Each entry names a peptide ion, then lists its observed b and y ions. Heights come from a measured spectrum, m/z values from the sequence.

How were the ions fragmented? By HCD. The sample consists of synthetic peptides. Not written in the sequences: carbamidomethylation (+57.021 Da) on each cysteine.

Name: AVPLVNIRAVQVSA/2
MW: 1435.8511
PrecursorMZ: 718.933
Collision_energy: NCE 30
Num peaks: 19
171.113 16 b2
177.087 39 y2
268.166 11 b3
276.155 14 y3
381.250 11 b4
404.214 8 y4
432.277 6 b8++
581.359 9 b11++
633.880 100 y12++
730.421 12 y7
843.505 9 y8
863.546 25 b8
934.583 6 b9
957.548 50 y9
1033.652 16 b10
1056.616 55 y10
1161.710 12 b11
1169.700 12 y11
1266.753 42 y12

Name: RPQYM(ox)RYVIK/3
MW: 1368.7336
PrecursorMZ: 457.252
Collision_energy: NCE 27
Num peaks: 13
147.113 46 y1
254.161 9 b2
260.197 8 y2
359.265 1 y3
382.220 4 b3
424.713 6 b6++
494.768 1 y7++
506.245 13 b7++
522.329 2 y4
545.283 2 b4
555.779 80 b8++
607.324 6 y9++
612.321 100 b9++

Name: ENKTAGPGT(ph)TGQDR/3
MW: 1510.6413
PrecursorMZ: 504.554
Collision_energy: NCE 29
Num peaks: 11
175.119 19 y1
238.117 10 y4++
244.093 4 b2
288.640 7 y5++
290.146 8 y2
418.204 23 y3
456.185 11 y8++
475.226 100 y4
484.695 9 y9++
576.274 41 y5
601.294 7 b6